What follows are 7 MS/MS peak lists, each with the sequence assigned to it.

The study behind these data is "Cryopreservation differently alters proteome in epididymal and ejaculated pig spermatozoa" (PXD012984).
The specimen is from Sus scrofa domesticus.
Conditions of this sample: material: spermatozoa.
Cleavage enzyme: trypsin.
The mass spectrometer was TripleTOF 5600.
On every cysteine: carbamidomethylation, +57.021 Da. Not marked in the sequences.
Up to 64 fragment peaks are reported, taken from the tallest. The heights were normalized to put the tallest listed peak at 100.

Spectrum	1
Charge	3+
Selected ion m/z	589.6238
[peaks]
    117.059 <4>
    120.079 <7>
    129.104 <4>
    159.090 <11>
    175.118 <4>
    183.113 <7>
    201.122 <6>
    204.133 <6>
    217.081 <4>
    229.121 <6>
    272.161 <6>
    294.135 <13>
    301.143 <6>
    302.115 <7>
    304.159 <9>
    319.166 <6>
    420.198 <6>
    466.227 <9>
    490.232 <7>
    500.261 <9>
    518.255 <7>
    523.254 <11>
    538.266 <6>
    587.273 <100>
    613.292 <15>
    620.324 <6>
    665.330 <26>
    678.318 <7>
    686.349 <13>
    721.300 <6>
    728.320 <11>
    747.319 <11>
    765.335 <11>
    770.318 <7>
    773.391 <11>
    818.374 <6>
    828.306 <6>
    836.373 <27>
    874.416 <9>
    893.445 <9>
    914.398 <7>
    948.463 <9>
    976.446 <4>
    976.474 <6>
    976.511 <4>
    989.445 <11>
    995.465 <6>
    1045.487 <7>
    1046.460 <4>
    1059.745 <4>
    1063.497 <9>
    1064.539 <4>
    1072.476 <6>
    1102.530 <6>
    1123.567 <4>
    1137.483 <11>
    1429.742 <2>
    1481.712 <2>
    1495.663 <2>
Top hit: VM(ox)ASLFLDTSVPGEER (0.99)
Cleavages seen: 10 of 15
Assignments: 175.12 (y1), 304.16 (y2), 490.23 (y4), 587.27 (y5), 294.14 (y5++), 686.35 (y6), 773.39 (y7), 874.42 (y8), 989.45 (y9), 1102.53 (y10), 518.26 (b5), 665.33 (b6), 893.45 (b8), 183.11 (b2-CH4SO), 500.26 (b5-H2O), 976.47 (b9-H2O), 1063.50 (b10-H2O), 201.12 (internal SL), 217.08 (internal DT), 120.08 (imm F)

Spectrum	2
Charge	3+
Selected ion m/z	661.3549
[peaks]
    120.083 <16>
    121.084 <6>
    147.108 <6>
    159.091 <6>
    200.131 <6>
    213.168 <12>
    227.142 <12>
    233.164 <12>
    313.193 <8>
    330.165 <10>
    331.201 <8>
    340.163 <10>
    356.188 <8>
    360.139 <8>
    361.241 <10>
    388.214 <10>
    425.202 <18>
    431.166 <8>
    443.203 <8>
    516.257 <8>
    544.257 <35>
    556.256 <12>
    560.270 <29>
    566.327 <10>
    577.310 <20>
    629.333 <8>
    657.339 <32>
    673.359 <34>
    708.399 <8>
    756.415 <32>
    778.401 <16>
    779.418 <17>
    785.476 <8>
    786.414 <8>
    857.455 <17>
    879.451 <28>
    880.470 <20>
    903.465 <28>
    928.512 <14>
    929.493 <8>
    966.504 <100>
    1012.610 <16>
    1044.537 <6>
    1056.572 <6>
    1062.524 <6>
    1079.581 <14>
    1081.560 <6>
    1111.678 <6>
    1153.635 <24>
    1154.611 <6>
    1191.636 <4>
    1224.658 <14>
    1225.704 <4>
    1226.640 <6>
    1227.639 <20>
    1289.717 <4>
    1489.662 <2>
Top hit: LCAGAAIVFLSTANTMTIK (0.90)
Cleavages seen: 8 of 18
Assignments: 361.24 (y3), 778.40 (y7), 879.45 (y8), 966.50 (y9), 1079.58 (y10), 1226.64 (y11), 544.26 (b6), 657.34 (b7), 756.42 (b8), 903.47 (b9), 516.26 (a6), 120.08 (imm F)

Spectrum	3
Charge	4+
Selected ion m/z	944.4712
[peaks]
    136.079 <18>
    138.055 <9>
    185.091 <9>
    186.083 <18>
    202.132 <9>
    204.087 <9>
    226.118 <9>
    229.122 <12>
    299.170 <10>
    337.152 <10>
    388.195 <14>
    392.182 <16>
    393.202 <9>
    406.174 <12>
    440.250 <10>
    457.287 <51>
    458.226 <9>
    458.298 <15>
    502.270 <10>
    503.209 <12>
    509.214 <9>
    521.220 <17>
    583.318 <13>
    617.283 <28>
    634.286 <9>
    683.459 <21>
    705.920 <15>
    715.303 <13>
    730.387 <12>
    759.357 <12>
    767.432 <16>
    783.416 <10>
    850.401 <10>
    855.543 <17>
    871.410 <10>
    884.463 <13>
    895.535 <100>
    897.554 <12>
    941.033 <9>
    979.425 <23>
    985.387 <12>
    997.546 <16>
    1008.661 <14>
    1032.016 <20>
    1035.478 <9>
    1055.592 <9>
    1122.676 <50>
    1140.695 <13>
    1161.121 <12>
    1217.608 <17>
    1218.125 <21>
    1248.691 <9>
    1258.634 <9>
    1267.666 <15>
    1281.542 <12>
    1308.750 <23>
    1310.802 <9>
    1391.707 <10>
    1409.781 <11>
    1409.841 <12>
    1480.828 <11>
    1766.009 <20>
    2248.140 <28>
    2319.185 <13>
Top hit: VEYELSEEGDEPQYLDLPSTATSVNIPDLLPGRK (0.90)
Cleavages seen: 12 of 33
Assignments: 457.29 (y4), 683.46 (y6), 895.54 (y8), 1122.68 (y10), 1308.75 (y12), 1480.83 (y14), 1766.01 (y17), 997.55 (y19++), 229.12 (b2), 392.18 (b3), 521.22 (b4), 979.43 (b8), 503.21 (b4-H2O), 458.23 (internal PSTAT)

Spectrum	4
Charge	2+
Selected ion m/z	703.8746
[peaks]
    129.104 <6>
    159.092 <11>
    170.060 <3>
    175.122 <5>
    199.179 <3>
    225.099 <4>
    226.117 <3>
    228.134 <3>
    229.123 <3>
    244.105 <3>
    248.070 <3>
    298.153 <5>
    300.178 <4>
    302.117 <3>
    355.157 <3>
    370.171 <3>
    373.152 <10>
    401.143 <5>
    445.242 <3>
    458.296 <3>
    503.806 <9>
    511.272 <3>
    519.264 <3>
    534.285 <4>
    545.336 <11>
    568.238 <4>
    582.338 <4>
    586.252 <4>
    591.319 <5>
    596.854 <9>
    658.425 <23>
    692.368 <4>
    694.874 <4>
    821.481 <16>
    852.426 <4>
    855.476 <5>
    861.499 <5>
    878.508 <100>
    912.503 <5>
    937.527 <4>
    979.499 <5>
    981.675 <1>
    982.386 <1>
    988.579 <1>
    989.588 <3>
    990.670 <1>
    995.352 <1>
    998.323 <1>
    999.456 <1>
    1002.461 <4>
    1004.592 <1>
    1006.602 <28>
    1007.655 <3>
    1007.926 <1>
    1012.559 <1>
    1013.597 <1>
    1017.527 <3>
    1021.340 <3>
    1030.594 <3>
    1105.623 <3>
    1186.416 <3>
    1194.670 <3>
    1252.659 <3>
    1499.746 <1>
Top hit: (ac)-GDWKGYISAVLR (0.99)
Cleavages seen: 7 of 11
Assignments: 175.12 (y1), 545.34 (y5), 658.43 (y6), 821.48 (y7), 878.51 (y8), 1006.60 (y9), 503.81 (y9++), 596.85 (y10++), 401.14 (b3), 586.25 (b5), 861.50 (y8-NH3), 988.58 (y9-H2O), 989.59 (y9-NH3), 1002.46 (b9-H2O), 373.15 (a3), 694.87 (precursor-H2O++), 159.09 (imm W)

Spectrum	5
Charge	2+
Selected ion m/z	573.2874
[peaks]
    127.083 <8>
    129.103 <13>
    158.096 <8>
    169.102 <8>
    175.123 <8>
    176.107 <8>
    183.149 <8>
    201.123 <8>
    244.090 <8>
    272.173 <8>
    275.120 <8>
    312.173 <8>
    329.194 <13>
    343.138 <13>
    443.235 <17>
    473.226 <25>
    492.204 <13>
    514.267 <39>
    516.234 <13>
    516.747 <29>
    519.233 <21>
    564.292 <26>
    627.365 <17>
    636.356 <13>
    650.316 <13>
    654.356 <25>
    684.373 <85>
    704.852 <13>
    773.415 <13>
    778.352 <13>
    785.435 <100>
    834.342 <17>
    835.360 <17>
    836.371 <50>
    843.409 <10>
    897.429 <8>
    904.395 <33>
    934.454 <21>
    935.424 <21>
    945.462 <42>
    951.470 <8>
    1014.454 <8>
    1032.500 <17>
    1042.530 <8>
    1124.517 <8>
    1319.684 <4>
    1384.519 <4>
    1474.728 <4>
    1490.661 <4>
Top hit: LSCTGIANGPR (0.99)
Cleavages seen: 9 of 10
Assignments: 272.17 (y2), 329.19 (y3), 443.24 (y4), 514.27 (y5), 627.37 (y6), 684.37 (y7), 785.44 (y8), 945.46 (y9), 473.23 (y9++), 1032.50 (y10), 516.75 (y10++), 201.12 (b2), 519.23 (b5), 343.14 (b3-H2O), 564.29 (precursor-H2O++)

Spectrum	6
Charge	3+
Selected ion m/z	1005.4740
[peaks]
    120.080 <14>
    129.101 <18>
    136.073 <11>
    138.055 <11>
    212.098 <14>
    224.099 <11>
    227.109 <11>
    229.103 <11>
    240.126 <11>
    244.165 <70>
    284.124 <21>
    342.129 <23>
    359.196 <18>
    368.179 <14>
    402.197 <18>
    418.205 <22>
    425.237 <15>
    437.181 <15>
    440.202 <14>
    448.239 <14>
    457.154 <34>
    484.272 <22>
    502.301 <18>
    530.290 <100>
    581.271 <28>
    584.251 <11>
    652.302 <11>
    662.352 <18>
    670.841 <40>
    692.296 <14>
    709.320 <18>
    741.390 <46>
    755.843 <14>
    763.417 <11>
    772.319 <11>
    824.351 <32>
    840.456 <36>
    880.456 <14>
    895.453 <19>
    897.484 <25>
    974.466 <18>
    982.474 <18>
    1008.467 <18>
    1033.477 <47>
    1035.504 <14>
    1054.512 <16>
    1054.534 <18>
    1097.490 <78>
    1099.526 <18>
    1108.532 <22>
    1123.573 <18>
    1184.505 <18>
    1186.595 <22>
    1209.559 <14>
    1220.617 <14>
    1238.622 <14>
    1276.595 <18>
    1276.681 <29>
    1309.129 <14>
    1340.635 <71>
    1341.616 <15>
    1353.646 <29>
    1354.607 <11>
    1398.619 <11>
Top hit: KGSTGVPNVGPEDDFSSPGSGFYM(ox)LLDPK (0.90)
Cleavages seen: 12 of 28
Assignments: 244.17 (y2), 359.20 (y3), 895.45 (y7), 448.24 (y7++), 1186.60 (y10), 1340.64 (y12), 670.84 (y12++), 530.29 (b6), 741.39 (b8), 840.46 (b9), 897.48 (b10), 1123.57 (b12), 1238.62 (b13), 1353.65 (b14), 880.46 (b10-NH3), 502.30 (a6), 284.12 (internal GPE), 342.13 (internal PED), 120.08 (imm F), 136.07 (imm Y)

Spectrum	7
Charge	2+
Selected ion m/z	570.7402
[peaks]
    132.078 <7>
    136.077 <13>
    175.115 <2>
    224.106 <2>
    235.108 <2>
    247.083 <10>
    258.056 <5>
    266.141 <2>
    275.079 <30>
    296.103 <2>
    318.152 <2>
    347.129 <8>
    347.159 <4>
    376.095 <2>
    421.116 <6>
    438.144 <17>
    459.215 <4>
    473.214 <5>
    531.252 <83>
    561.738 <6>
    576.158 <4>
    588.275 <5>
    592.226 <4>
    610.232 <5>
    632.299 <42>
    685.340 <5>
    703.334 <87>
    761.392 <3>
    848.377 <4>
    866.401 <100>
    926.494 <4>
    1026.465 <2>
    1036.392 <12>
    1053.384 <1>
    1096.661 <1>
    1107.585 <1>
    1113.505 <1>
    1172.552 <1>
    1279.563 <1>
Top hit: NCYATPSGDR (0.90)
Cleavages seen: 4 of 9
Assignments: 531.25 (y5), 632.30 (y6), 703.33 (y7), 866.40 (y8), 275.08 (b2), 438.14 (b3), 610.23 (b5), 258.06 (b2-NH3), 421.12 (b3-NH3), 247.08 (a2), 561.74 (precursor-H2O++), 235.11 (internal YA), 136.08 (imm Y)